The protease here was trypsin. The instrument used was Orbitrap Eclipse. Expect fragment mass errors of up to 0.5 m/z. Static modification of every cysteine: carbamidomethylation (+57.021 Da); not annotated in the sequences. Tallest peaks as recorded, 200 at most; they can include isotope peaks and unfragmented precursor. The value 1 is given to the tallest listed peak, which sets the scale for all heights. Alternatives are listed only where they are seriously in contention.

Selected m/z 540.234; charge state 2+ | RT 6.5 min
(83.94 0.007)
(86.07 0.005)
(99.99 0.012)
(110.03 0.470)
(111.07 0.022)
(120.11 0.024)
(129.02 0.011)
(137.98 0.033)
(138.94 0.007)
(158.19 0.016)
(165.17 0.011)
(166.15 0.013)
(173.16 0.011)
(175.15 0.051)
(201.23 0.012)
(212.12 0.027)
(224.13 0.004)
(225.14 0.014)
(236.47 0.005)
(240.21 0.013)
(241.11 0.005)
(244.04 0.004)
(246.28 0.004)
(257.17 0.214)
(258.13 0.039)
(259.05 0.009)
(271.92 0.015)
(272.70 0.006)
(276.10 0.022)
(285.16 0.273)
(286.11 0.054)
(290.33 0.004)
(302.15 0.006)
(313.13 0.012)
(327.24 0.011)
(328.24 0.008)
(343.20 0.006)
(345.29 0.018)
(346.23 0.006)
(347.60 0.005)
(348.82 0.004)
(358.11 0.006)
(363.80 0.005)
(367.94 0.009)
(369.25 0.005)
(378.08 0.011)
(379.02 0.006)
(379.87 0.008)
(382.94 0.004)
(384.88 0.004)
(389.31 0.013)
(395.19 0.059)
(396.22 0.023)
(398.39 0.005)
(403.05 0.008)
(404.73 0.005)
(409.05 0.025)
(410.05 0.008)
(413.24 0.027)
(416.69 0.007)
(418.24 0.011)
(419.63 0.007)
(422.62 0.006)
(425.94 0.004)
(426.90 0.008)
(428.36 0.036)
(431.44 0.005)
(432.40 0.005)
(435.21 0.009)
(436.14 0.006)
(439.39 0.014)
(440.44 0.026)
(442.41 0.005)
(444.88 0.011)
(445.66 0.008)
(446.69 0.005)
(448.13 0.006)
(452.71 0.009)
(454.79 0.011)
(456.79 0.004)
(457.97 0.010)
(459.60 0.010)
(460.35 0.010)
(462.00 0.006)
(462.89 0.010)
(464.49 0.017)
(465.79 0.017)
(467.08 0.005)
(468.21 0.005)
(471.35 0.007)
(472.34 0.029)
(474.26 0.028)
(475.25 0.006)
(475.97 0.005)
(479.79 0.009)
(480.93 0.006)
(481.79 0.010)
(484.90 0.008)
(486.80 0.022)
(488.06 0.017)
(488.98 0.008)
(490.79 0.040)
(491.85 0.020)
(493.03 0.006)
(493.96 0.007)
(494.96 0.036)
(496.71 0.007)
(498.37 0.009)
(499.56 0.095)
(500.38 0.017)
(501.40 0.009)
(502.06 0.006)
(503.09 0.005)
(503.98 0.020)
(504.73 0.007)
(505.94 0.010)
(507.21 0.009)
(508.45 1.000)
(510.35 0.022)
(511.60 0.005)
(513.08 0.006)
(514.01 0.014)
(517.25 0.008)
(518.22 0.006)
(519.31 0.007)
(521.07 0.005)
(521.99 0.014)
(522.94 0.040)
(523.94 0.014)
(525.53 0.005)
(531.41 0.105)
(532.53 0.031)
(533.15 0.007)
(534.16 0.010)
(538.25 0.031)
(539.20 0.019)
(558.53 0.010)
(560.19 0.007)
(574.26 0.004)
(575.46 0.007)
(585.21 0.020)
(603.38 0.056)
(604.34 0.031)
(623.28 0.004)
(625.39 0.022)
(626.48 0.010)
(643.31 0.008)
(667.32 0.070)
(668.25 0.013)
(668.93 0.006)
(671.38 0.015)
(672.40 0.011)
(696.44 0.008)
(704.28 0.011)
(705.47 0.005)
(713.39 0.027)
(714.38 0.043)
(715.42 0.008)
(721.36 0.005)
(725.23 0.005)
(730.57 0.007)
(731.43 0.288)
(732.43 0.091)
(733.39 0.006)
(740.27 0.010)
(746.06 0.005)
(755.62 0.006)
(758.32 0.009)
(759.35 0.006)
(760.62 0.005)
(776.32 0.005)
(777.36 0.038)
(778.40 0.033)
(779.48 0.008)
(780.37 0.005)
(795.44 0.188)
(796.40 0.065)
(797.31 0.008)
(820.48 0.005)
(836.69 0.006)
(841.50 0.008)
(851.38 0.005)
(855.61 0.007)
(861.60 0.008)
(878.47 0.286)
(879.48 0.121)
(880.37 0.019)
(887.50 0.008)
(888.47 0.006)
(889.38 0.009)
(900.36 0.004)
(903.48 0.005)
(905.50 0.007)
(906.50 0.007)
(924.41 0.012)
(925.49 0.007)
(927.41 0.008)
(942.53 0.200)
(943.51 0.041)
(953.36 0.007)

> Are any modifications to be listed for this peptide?
Yes, the peptide is modified: oxidation on M7.

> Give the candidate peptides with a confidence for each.
HFQEESM[Oxidation]R, 0.99

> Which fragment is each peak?
175.15 (y1), 667.32 (y5), 795.44 (y6), 942.53 (y7), 285.16 (b2), 413.24 (b3), 777.36 (y6-H2O), 395.19 (b3-H2O), 257.17 (a2), 531.41 (p-H2O(2+)), 120.11 (imm F), 668.25 (y5 13C), 796.40 (y6 13C), 943.51 (y7 13C)

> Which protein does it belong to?
Uncharacterized protein (TGME49_244470, S8GFE9), residues 2089 to 2096.